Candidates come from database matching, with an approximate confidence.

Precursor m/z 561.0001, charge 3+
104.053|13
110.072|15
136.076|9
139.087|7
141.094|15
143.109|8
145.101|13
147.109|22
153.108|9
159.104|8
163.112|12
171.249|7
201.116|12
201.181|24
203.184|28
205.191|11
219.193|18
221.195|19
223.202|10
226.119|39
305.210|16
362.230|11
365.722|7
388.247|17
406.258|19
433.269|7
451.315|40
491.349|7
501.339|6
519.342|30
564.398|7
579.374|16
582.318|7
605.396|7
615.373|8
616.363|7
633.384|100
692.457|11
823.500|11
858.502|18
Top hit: (+304.21)-TLNPQMLQK(+304.21)
Probability: 0.99
Could also be: none
Molecular formula: C60[13C]14H129N19[15N]2O20S
Mass error: -4.1 ppm
Matched intensity: 53%
Bond coverage: 7 of 8
Species: Capra hircus
Neutral mass: 1679.978 Da
Order not shown by the fragments: P4-Q5
Peaks accounted for: 451.315 y1, 579.374 y2, 692.457 y3, 823.500 y4, 406.258 b1, 519.342 b2, 633.384 b3, 858.502 b5, 615.373 b3-H2O, 616.363 b3-NH3, 491.349 a2, 605.396 a3, 226.119 int(PQ), 104.053 imm(M), 305.210 whole tag

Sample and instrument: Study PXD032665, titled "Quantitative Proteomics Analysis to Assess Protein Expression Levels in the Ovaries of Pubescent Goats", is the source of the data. The sample was sourced from Capra hircus. Sample conditions: strain: Anhui white goat; material: ovary; itraq mix: prepubertal and pubertal ovaries. Digestion was done with trypsin. Spectrometer: Q Exactive HF.